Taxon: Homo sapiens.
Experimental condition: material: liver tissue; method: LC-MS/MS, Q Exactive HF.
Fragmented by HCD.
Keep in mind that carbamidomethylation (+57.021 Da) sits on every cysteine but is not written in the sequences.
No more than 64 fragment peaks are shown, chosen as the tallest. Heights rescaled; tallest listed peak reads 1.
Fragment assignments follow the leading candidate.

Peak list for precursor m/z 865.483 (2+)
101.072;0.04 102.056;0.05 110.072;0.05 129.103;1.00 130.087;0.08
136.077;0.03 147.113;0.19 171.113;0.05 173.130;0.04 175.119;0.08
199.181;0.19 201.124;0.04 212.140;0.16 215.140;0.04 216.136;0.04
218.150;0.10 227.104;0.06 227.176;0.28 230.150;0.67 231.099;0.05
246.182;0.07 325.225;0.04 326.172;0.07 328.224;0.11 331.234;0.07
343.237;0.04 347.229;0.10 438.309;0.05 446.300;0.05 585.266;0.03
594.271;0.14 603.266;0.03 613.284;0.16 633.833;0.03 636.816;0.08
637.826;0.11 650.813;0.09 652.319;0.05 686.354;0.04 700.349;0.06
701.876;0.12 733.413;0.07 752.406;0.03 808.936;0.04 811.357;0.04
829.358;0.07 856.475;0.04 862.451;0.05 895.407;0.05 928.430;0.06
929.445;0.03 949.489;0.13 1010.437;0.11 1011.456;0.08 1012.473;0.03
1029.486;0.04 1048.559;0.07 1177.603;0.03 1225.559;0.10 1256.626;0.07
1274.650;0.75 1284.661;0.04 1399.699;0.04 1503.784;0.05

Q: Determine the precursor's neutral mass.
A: 1728.951 Da, where the mass equals 2 times (m/z − 1.00728).

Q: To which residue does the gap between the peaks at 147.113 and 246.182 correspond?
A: A gap of 99.069 fits valine (V), residue mass 99.068.

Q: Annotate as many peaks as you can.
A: 147.113 [y1] | 246.182 [y2] | 347.229 [y3] | 446.300 [y4] | 733.413 [y7] | 862.451 [y8] | 949.489 [y9] | 1048.559 [y10] | 1177.603 [y11] | 1274.650 [y12] | 637.826 [y12^2] | 701.876 [y13^2] | 1503.784 [y14] | 752.406 [y14^2] | 808.936 [y15^2] | 227.176 [b2] | 328.224 [b3] | 1284.661 [b12] | 129.103 [y1-H2O] | 130.087 [y1-NH3] | 1256.626 [y12-H2O] | 438.309 [b4-H2O] | 633.833 [b12-H2O^2] | 199.181 [a2] | 856.475 [prec-H2O^2] | 173.130 [int. VT-CO] | 201.124 [int. VT] | 212.140 [int. TK-H2O] | 215.140 [int. LT] | 227.104 [int. PE] | 230.150 [int. TK] | 231.099 [int. TE] | 325.225 [int. LTK-H2O] | 326.172 [int. PEV] | 343.237 [int. LTK] | 102.056 [Imm-E]

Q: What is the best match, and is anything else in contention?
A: ILTKPEVSEGTEVTVK
How sure: near certain

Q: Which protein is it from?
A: Intercellular adhesion molecule 1 (ICAM1, P05362), residues 316 to 331.

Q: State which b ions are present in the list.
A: b2, b3 and b12.